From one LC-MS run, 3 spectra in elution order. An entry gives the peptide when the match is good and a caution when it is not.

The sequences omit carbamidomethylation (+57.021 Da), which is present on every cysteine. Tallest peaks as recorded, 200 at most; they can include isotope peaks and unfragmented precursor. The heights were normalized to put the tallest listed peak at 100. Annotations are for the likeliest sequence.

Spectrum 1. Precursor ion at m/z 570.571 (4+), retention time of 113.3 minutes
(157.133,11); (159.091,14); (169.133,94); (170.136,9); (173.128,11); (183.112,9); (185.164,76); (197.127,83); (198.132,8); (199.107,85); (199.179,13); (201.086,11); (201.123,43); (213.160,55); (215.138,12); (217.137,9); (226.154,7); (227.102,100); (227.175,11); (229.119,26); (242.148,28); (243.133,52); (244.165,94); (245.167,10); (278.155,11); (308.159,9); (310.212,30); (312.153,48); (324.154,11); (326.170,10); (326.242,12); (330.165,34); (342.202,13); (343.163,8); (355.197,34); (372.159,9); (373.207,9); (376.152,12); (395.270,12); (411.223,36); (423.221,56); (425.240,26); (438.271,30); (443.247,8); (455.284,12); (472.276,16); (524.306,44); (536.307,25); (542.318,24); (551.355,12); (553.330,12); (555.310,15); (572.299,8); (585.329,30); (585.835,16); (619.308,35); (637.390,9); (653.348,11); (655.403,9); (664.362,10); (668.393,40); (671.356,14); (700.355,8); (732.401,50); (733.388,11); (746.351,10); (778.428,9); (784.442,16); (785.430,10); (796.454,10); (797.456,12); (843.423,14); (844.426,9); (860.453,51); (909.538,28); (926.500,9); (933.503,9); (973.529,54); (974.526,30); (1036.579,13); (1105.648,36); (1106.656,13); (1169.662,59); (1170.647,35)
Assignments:
185.164,a2
213.160,b2
226.154,y2-H2O
244.165,y2
245.167,y2 isotope
308.159,internal-EVP-H2O
310.212,internal-PVI
312.153,internal-LES-H2O
324.154,internal-PEP
326.170,internal-EVP
326.242,b3
330.165,internal-LES
342.202,internal-IEV
355.197,y3-H2O
373.207,y3
376.152,internal-M[Oxidation]VE
423.221,internal-VPEP
438.271,internal-PVIQ
443.247,internal-ILES
455.284,b4
472.276,y4
524.306,b5-H2O
536.307,internal-PEPVI
542.318,b5
551.355,internal-PVIQL
553.330,y10-CH4SO 2+
555.310,y5-CH4SO
585.329,y10 2+
585.835,y10 2+ isotope
619.308,y5
637.390,b6-H2O
655.403,b6
664.362,internal-PEPVIQ
668.393,y6-CH4SO
732.401,y6
784.442,b7
796.454,y7-CH4SO
797.456,y7-CH4SO isotope
843.423,y7-NH3
844.426,y7-NH3 isotope
860.453,y7
909.538,y8-CH4SO
973.529,y8
974.526,y8 isotope
1169.662,y10
Proposed peptides:
#1 VILESIEVPEPVIQLM[Oxidation]VEPK picked at isotope +1: very strong
Cleavages seen: 14 of 19; Protein match: Elongation factor G (fusA, Q8DVV4)

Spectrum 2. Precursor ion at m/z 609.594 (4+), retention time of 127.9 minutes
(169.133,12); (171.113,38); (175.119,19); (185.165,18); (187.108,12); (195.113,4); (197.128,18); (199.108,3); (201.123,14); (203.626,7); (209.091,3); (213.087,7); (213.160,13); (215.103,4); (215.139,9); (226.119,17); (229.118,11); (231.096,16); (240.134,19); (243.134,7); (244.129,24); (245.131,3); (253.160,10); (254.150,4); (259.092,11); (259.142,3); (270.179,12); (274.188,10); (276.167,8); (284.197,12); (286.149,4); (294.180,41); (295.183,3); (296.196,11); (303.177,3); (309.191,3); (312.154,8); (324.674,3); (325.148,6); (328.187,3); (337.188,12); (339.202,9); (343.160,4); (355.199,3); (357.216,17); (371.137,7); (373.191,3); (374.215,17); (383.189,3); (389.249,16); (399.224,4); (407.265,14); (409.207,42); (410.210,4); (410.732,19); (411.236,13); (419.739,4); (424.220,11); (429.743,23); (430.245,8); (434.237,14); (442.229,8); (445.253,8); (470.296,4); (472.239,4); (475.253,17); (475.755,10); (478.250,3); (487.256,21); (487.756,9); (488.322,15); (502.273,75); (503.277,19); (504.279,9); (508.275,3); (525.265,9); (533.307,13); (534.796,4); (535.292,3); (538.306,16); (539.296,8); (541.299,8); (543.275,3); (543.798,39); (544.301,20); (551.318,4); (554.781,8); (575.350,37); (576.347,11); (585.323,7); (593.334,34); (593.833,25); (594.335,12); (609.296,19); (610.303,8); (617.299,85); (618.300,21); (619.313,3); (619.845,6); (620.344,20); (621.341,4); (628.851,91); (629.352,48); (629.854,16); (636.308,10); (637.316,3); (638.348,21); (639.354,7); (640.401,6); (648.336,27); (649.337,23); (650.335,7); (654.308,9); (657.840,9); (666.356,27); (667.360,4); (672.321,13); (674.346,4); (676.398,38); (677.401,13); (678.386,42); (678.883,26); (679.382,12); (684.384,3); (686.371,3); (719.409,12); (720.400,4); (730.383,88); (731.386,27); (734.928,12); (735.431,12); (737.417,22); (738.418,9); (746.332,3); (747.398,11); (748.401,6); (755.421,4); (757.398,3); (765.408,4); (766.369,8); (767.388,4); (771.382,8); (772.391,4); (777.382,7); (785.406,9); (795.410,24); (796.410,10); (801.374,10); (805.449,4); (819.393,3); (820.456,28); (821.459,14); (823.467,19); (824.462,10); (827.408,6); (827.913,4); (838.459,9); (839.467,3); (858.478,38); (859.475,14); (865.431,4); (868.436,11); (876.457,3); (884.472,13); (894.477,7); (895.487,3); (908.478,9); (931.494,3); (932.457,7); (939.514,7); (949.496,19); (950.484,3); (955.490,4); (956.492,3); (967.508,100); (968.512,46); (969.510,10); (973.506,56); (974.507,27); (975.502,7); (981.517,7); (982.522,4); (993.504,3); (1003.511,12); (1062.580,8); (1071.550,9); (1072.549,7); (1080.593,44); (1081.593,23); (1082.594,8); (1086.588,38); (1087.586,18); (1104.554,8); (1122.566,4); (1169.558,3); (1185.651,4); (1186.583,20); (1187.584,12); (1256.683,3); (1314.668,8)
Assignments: none made
Proposed peptides: no peptide assigned

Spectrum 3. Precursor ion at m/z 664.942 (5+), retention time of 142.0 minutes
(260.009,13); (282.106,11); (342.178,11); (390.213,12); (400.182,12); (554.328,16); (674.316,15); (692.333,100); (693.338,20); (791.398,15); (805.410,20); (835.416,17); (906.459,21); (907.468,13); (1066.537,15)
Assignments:
390.213,y3
554.328,b5
674.316,y7-H2O
692.333,y7
693.338,y7 isotope
805.410,y8
835.416,b8-H2O
906.459,y9
907.468,y9 isotope
1066.537,b11
Proposed peptides:
#1 VLVNQPDSVGGIGDVYTDALQASLTLGTGSWGK picked at isotope +2: weak
#2 VLVNQPDSVGGIGDVYTDALQ[Deamidated]ASLTLGTGSWGK picked at isotope +1: very weak
The extra dalton could be deamidation or an isotope peak.

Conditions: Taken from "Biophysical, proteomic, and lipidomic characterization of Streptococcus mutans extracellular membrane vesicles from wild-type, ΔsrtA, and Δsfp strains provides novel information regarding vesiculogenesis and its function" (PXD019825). The sample under study is from Streptococcus mutans serotype C. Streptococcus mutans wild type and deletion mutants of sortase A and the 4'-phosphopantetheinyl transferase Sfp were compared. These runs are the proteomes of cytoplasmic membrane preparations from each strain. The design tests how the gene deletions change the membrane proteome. Conditions of this sample: material: cytoplasmic membrane; medium: Terleckyj defined medium; genotype: srtA deletion. Proteins were proteolysed with trypsin. MS/MS acquired on Q Exactive HF.